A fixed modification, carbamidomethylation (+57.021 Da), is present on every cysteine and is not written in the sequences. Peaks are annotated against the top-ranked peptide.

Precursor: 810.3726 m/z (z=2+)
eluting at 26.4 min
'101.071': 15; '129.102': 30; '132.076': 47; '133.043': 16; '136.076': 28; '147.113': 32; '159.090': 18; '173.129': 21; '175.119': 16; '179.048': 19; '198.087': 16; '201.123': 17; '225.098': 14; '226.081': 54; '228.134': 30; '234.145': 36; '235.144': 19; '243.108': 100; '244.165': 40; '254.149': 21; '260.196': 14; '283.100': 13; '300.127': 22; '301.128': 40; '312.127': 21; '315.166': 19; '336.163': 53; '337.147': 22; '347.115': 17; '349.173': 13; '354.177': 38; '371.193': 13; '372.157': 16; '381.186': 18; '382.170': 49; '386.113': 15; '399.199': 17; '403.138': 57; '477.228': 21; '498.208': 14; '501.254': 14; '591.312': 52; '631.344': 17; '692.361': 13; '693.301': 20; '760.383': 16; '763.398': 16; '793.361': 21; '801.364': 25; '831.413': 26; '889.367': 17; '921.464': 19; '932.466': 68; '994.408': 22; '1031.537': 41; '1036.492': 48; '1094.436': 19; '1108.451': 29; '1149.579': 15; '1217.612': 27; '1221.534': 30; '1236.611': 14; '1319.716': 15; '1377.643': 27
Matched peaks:
- y1, 147.11
- y2, 260.20
- y5, 631.34
- y6, 760.38
- y7, 831.41
- y8, 932.47
- y9, 1031.54
- y10, 1217.61
- y11, 1377.64
- b2, 243.11
- b3, 403.14
- y1-H2O, 129.10
- b2-H2O, 225.10
- b2-NH3, 226.08
- b3-NH3, 386.11
- precursor-H2O++, 801.36
- int QEL, 371.19
- imm Q, 101.07
- imm C(cam), 133.04
- imm W, 159.09
Assignment: NQCWVTAENQELK - high
Modified residues: only the fixed ones; Theoretical neutral mass: 1618.7410 Da; Precursor mass error: -6.4 ppm; Explained intensity: 37%; Backbone bonds with an ion: 9 of 12; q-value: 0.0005; Residues whose order the peaks leave open: N1-Q2, N9-E11

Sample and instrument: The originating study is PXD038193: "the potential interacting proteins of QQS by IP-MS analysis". The sample originates from Arabidopsis thaliana. The sample: material: anthers; time: flower stage 12-15; genotype: wild type; extract: anti-FLAG immunoprecipitation. Digestion was done with trypsin. The instrument in this experiment was LTQ; ions were fragmented by HCD.